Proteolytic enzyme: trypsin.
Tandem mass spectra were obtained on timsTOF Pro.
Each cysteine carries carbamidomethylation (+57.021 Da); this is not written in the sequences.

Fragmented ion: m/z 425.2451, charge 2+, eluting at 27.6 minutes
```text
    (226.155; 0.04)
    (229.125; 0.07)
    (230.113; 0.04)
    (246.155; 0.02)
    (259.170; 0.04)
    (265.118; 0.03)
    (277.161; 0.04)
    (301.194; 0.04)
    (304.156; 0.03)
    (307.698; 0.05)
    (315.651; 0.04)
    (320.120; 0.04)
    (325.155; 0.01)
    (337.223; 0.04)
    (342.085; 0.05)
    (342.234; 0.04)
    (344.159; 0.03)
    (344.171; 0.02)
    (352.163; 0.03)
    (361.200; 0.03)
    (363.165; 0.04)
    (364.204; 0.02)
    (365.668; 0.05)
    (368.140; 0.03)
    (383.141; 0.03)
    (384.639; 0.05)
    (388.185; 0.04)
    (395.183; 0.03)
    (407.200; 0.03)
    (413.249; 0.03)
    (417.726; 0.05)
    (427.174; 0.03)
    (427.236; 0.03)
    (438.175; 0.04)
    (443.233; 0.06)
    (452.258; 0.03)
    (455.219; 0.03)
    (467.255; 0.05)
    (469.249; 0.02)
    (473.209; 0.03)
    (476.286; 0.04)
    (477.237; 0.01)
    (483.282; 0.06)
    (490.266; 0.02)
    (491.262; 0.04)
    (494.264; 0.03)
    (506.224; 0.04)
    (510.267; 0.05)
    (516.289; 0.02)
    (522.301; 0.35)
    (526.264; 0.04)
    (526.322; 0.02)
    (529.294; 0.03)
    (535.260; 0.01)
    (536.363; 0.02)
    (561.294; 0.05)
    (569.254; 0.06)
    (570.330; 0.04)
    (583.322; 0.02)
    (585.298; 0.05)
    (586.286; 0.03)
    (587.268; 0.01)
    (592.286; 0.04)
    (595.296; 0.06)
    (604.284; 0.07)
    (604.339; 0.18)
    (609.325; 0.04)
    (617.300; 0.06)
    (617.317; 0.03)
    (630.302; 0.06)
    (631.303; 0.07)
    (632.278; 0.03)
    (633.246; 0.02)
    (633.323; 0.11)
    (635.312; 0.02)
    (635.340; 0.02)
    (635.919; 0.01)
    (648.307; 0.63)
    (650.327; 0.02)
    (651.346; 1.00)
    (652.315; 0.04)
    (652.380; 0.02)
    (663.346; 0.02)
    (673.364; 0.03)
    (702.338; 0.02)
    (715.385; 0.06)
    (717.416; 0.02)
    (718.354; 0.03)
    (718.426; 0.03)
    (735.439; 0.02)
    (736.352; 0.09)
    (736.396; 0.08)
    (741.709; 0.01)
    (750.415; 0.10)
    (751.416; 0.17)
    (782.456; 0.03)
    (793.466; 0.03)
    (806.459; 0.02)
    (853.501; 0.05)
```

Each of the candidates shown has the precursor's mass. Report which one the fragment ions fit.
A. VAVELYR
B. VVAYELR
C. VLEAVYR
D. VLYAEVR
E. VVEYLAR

E. The number of matched b and y ions is 1 for A, 2 for B, 1 for C, 1 for D and 5 for E.

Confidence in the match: 0.85
Peak labels:
| m/z | ion |
|---|---|
| 651.346 | y(5) |
| 522.301 | y(4) |
| 604.339 | b(5) |
| 750.415 | y(6) |
| 229.125 | y(2)-NH3 |
| 246.155 | y(2) |
| 477.237 | EYLA internal |